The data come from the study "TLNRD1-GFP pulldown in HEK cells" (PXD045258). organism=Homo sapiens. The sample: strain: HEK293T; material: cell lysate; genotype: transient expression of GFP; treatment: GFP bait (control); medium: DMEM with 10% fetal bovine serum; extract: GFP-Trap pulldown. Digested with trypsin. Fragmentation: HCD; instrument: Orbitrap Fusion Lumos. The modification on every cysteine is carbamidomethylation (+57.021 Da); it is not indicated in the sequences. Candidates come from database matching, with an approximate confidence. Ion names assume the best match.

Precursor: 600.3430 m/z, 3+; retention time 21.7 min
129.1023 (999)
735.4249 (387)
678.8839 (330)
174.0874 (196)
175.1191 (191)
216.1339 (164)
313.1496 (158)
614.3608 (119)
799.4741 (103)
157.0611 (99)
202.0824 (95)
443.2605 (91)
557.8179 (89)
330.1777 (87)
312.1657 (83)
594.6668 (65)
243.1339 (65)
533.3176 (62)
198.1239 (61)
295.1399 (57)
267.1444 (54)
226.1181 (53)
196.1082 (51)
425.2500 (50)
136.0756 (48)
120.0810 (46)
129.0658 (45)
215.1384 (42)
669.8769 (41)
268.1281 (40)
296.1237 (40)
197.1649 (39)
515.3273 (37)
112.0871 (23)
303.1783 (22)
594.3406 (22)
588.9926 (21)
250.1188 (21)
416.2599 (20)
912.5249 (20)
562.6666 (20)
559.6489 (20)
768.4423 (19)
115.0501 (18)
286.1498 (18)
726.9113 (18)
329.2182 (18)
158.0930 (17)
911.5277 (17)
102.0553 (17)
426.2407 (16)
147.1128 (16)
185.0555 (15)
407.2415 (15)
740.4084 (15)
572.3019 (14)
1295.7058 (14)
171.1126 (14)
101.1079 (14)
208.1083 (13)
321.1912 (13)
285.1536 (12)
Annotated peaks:
mz,ion
175.1191,y1
303.1783,y2
416.2599,y3
515.3273,y4
557.8179,y9(2+)
614.3608,y10(2+)
678.8839,y11(2+)
735.4249,y12(2+)
799.4741,y13(2+)
533.3176,y13(3+)
202.0824,b2
330.1777,b3
443.2605,b4
572.3019,b5
158.0930,y1-17
286.1498,y2-17
768.4423,y6-17
669.8769,y11-18(2+)
726.9113,y12-17(2+)
185.0555,b2-17
312.1657,b3-18
313.1496,b3-17
425.2500,b4-18
426.2407,b4-17
740.4084,b13-17(2+)
174.0874,a2
594.3406,p-18(3+)
594.6668,p-17(3+)
198.1239,internal SK-18
215.1384,internal IE-28
216.1339,internal SK
243.1339,internal IE
329.2182,internal SKI
101.1079,imm(K)
102.0553,imm(E)
112.0871,imm(R-17)
Hits:
  NSKIEISELNRVIQR (confidence 99%)
Formula: C76H135N25O25
Share of listed intensity explained: 61%
Cleavages seen: 9 of 14
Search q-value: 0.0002
From protein: Keratin, type II cytoskeletal 1 (KRT1, P04264)
Protein's organism: Homo sapiens
Observed mass: 1798.007 Da
Order not shown by the fragments: N1-S2, S7-R11